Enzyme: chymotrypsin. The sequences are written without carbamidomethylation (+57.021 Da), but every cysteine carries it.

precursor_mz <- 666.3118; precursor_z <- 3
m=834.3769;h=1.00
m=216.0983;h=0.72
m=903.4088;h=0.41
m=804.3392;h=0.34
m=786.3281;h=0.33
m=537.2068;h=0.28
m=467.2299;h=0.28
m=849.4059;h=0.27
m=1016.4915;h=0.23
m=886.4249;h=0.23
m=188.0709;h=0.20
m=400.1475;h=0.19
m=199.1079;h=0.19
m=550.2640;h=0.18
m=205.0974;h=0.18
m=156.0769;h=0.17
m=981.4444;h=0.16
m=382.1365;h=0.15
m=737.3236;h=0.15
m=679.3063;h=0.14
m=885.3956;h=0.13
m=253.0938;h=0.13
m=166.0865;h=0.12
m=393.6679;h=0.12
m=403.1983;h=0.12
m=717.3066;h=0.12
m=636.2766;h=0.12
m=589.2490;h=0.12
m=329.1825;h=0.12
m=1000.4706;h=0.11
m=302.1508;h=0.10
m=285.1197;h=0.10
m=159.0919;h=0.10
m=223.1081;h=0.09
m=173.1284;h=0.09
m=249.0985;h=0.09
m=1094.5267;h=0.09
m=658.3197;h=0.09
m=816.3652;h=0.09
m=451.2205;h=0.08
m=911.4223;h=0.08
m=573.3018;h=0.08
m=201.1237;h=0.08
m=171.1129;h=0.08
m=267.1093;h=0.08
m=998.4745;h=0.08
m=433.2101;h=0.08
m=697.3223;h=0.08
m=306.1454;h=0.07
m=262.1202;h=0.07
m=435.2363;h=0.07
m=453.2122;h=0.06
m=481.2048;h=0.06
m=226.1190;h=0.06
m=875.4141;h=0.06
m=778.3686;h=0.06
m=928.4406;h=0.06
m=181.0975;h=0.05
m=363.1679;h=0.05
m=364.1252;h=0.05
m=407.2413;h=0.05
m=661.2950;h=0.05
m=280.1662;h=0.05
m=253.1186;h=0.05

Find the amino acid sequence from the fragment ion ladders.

With m/z 666.3118 and charge 3+, the precursor has a neutral mass of 1995.914 Da.

Stepping through the y ions from the C-terminus, beginning from water plus a proton (19.018):
y1 156.0769: +137.0591 = H
y2 285.1197: +129.0428 = E
y3 400.1475: +115.0278 = D
y4 537.2068: +137.0593 = H
y5 636.2766: +99.0698 = V
y6 737.3236: +101.0470 = T
y7 834.3769: +97.0533 = P
y8 981.4444: +147.0675 = F
y9 1094.5267: +113.0823 = L/I
Remainder from the last y ion to MH+: 902.39 = a gap (residues unknown)

b-ion series, N-terminus onward, starting at 1.007 (a proton):
b ion 589.2490: +588.2417 = a gap (residues unknown)
b ion 717.3066: +128.0576 = Q
b ion 804.3392: +87.0326 = S
b ion 903.4088: +99.0696 = V
b ion 1016.4915: +113.0827 = L/I

Sequence with mass gaps: <588.2417>QSVLFPTVHDEH. L stands for leucine or isoleucine, which have the same mass.

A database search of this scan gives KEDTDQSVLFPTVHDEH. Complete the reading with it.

- KEDTD: calculated 588.239, observed 588.2417
Calculated mass 1995.917 Da; observed 1995.914 Da.

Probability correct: 99%
Marked peaks:
156.08 → y1
171.11 → internal PT-CO
173.13 → internal TV-CO
181.10 → internal PT-H2O
199.11 → internal PT
201.12 → internal TV
216.10 → internal QS
253.09 → internal HD
267.11 → y2-H2O
285.12 → y2
382.14 → y3-H2O
393.67 → b7-H2O^2+
400.15 → y3
435.24 → internal PTVH
453.21 → internal TVHD
481.20 → internal VHDE
537.21 → y4
550.26 → internal PTVHD
589.25 → b5
636.28 → y5
679.31 → internal PTVHDE
717.31 → b6
737.32 → y6
786.33 → b7-H2O
804.34 → b7
816.37 → y7-H2O
834.38 → y7
875.41 → a8
885.40 → b8-H2O
903.41 → b8
981.44 → y8
998.47 → b9-H2O
1016.49 → b9
1094.53 → y9